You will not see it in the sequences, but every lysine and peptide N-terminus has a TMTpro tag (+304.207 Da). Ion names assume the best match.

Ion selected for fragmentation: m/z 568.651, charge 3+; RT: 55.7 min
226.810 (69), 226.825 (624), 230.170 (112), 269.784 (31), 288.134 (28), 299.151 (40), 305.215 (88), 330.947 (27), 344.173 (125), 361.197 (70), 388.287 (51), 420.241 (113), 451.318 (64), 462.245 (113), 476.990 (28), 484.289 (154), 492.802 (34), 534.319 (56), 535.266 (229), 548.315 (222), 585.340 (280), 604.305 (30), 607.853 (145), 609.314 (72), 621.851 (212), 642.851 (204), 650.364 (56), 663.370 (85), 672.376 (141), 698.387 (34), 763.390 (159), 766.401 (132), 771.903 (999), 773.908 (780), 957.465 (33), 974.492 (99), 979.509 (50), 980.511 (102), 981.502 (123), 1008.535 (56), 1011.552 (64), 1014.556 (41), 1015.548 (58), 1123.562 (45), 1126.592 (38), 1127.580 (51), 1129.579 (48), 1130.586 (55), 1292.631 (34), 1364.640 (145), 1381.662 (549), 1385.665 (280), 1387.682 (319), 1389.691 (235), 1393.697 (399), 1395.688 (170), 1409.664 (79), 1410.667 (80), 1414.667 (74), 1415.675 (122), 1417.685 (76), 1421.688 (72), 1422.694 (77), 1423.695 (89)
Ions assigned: 585.340 -> y6++, 535.266 -> b2+, 548.315 -> b4++, 621.851 -> b5++, 642.851 -> y7++, 484.289 -> b3++, 672.376 -> b6++, 344.173 -> y2-NH3+, 420.241 -> b1+, 462.245 -> y3+, 305.215 -> cleaved tag, 663.370 -> b6-H2O++, 609.314 -> y4+, 361.197 -> y2+
Potential peptides:
* DDKQFTWR (prob. 99%)
Modifications: only the fixed ones
Monoisotopic mass: 1702.9288 Da
Explained intensity: 23%
Backbone bonds with an ion: 6 of 7
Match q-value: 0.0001
Observed mass: 1702.931 Da
Residues whose order the peaks leave open: W7-R8

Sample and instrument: The protease here was trypsin. Instrument = Orbitrap Fusion Lumos.